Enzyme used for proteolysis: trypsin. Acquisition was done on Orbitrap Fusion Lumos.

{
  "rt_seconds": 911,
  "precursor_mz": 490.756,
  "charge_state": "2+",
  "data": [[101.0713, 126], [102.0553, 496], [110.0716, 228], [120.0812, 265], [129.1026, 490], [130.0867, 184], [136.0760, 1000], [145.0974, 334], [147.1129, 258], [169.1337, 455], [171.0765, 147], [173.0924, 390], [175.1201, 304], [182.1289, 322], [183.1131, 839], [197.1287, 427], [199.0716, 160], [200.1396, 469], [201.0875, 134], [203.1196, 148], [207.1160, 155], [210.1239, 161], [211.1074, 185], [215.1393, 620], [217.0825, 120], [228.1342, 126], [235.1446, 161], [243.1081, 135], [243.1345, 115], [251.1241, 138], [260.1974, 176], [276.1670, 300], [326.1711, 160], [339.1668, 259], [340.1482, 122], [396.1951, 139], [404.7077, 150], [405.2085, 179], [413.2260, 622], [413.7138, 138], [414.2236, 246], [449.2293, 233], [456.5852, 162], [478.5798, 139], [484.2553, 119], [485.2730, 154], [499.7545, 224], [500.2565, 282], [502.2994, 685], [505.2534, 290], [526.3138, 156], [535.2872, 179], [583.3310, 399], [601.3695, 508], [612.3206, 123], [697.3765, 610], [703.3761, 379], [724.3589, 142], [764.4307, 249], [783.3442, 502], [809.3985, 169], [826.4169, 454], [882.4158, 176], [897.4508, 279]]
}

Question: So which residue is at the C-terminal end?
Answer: It is lysine (K).

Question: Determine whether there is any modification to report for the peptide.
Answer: Negative.

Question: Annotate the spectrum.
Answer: 101.0713 [imm Q] | 102.0553 [a1] | 129.1026 [y1-H2O] | 130.0867 [y1-NH3] | 136.0760 [imm Y] | 147.1129 [y1] | 199.0716 [b2-H2O] | 217.0825 [b2] | 260.1974 [y2] | 485.2730 [y4-NH3] | 502.2994 [y4] | 601.3695 [y5] | 764.4307 [y6]

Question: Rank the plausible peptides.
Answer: ESYVNQLK
Estimated probability: 0.99
Not ruled out: -

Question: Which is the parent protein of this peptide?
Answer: DNA replication and repair protein RecF (recF, Q9KVX4), residues 198 to 205.

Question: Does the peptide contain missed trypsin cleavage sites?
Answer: No site was missed.

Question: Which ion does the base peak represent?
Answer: The identity of the m/z 136.0760 peak is imm Y: the immonium ion of tyrosine.

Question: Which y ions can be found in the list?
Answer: y1, y2, y4, y5 and y6.